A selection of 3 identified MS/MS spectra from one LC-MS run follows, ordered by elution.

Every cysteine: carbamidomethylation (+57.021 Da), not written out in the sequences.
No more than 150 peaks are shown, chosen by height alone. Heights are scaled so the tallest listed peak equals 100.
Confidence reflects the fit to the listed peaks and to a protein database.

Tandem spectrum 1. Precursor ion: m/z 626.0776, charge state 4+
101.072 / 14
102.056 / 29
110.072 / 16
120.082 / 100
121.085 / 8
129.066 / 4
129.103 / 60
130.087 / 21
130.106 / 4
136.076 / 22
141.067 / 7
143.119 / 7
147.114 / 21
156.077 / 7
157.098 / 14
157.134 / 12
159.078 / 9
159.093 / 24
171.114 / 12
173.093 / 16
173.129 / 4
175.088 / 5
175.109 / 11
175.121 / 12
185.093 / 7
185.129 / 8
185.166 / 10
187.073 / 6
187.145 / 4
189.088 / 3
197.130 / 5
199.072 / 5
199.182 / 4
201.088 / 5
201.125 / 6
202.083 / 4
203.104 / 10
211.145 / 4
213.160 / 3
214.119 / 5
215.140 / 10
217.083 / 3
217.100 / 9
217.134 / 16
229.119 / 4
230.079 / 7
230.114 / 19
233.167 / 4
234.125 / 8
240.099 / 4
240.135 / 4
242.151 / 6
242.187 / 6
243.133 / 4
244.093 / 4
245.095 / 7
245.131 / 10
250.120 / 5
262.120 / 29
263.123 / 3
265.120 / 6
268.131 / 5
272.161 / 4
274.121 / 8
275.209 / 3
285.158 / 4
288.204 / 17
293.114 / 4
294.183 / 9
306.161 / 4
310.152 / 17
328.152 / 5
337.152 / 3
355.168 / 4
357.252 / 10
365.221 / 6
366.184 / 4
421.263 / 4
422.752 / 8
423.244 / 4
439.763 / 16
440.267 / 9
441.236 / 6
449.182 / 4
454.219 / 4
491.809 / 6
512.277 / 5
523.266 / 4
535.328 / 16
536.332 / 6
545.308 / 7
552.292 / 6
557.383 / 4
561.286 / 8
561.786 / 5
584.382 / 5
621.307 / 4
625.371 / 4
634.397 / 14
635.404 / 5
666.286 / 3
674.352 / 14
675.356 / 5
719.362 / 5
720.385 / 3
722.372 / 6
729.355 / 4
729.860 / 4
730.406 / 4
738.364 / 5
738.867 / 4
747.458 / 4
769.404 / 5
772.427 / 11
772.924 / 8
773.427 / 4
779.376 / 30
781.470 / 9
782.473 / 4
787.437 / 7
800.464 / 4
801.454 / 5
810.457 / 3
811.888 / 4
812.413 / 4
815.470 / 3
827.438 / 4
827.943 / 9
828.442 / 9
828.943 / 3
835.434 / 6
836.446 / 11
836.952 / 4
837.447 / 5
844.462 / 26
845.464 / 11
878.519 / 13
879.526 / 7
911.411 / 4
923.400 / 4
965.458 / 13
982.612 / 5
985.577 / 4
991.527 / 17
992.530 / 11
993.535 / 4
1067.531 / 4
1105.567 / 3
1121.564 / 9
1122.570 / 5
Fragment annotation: 147.114 = y1, 294.183 = y2, 365.221 = y3, 535.328 = y5, 634.397 = y6, 781.470 = y7, 878.519 = y8, 439.763 = y8(2+), 230.079 = b2, 454.219 = b8(2+), 1121.564 = b10, 561.286 = b10(2+), 811.888 = b15(2+), 129.103 = y1-H2O, 130.087 = y1-NH3, 738.364 = b14-H2O(2+), 202.083 = a2, 242.151 = internal-GLA, 102.056 = imm E, 110.072 = imm H, 120.082 = imm F, 121.085 = imm F 13C, 130.106 = y1-H2O 13C, 440.267 = y8(2+) 13C, 536.332 = y5 13C, 561.786 = b10(2+) 13C, 635.404 = y6 13C, 738.867 = b14-H2O(2+) 13C, 782.473 = y7 13C, 879.526 = y8 13C, 1122.570 = b10 13C
Likeliest peptide: DNSEKPVHLTPSTSEPFVGLAFK as its M+1 isotope
Assignment confidence: 0.90
Modified residues: none | Chemical formula: C113H174N28O36 | Share of listed intensity explained: 33% | Measured neutral mass: 2500.281 Da (M+1 peak)

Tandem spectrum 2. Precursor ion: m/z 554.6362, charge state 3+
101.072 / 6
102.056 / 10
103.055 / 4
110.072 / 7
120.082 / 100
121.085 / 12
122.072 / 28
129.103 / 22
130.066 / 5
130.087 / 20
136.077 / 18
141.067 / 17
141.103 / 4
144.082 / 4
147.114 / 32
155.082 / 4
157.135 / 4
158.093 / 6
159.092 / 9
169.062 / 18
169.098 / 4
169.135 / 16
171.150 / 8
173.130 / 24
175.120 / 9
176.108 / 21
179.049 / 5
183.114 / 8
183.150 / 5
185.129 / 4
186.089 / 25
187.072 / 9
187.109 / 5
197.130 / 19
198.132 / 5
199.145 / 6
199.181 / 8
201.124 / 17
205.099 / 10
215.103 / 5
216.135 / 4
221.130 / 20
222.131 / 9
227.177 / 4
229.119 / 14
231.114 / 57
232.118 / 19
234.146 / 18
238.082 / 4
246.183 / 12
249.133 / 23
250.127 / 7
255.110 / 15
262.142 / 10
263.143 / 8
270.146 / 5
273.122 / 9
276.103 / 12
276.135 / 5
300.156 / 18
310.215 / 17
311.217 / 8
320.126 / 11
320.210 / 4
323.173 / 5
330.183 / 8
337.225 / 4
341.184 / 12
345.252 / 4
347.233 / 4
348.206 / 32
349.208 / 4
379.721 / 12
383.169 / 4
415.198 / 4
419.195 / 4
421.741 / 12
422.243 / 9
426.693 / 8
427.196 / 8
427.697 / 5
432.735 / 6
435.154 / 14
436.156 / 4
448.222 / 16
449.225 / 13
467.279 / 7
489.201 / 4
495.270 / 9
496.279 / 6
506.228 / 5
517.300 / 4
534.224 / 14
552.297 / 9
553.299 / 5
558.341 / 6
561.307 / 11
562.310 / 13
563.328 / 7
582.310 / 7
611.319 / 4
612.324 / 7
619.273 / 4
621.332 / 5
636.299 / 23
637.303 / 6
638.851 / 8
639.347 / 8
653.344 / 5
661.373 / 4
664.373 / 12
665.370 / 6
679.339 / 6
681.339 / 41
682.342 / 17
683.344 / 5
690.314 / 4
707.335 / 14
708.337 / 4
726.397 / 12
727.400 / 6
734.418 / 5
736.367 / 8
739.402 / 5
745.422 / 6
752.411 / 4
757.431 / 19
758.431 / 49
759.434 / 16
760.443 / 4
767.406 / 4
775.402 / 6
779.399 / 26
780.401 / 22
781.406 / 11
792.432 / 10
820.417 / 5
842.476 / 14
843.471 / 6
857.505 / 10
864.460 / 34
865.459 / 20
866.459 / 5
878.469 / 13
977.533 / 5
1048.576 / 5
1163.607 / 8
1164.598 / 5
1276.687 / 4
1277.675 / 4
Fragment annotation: 147.114 = y1, 234.146 = y2, 347.233 = y3, 745.422 = y7, 842.476 = y8, 421.741 = y8(2+), 1163.607 = y11, 582.310 = y11(2+), 1276.687 = y12, 638.851 = y12(2+), 186.089 = b2, 273.122 = b3, 636.299 = b6, 707.335 = b7, 820.417 = b8, 129.103 = y1-H2O, 130.087 = y1-NH3, 216.135 = y2-H2O, 169.062 = b2-NH3, 255.110 = b3-H2O, 619.273 = b6-NH3, 690.314 = b7-NH3, 158.093 = a2, 679.339 = a7, 422.243 = y8(2+) 13C, 637.303 = b6 13C, 708.337 = b7 13C
Likeliest peptide: ANSIIDALPGNNLLSK with a sodium ion in place of a proton (+21.982 Da); the site is not settled
Assignment confidence: 0.90
Measured neutral mass: 1660.887 Da

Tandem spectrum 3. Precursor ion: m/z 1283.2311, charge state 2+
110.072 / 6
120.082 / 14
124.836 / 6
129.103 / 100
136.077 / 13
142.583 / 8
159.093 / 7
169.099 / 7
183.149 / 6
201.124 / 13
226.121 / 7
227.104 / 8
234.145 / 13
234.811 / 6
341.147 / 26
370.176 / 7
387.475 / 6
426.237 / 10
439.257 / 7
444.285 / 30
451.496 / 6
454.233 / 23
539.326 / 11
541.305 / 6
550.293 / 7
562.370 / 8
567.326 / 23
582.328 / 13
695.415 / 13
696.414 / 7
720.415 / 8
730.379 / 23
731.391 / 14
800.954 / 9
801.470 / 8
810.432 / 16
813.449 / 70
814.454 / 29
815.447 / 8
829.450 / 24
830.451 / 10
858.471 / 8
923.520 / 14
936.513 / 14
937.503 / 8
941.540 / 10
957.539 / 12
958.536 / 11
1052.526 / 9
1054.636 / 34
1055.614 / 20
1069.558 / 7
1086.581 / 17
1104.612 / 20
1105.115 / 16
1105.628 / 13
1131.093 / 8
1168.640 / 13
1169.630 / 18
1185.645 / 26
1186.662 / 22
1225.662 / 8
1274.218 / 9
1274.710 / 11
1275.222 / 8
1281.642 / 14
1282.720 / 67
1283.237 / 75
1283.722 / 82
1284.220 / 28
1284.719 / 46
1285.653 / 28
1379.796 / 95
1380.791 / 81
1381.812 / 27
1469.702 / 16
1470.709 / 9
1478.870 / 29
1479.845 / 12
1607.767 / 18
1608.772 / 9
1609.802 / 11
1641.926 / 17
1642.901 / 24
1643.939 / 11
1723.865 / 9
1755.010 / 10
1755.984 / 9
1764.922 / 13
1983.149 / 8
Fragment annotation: 234.145 = y2, 444.285 = y4, 813.449 = y8, 941.540 = y9, 1054.636 = y10, 1169.630 = y11, 1379.796 = y13, 1478.870 = y14, 1641.926 = y15, 1755.010 = y16, 1104.612 = y20(2+), 810.432 = b7, 923.520 = b8, 1086.581 = b9, 1185.645 = b10, 129.103 = y1-H2O, 541.305 = y5-NH3, 1069.558 = b9-NH3, 1168.640 = b10-NH3, 201.124 = a2, 1274.218 = precursor-NH3(2+), 1282.720 = precursor(2+), 227.104 = internal-PE, 341.147 = internal-PEN, 439.257 = internal-PIDL, 454.233 = internal-PENL, 730.379 = internal-PENLLY, 136.077 = imm Y, 814.454 = y8 13C, 1105.115 = y20(2+) 13C, 1274.710 = precursor-NH3(2+) 13C, 1275.222 = precursor-NH3(2+) 13C2, 1380.791 = y13 13C
Likeliest peptide: DIKPENLLYVPIDLKPSANPISK as its M+1 isotope
Assignment confidence: 0.99
Modified residues: none | Chemical formula: C118H194N28O35 | Share of listed intensity explained: 51% | Measured neutral mass: 2564.448 Da (M+1 peak)

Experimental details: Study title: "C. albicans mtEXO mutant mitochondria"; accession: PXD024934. Species of origin: Candida albicans. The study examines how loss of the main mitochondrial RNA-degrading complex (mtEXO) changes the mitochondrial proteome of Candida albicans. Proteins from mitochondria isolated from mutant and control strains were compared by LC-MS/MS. Sample conditions: material: isolated mitochondria; extract: FASP trypsin digest. Cleavage enzyme: trypsin. Which instrument and fragmentation? LTQ Orbitrap Elite and HCD.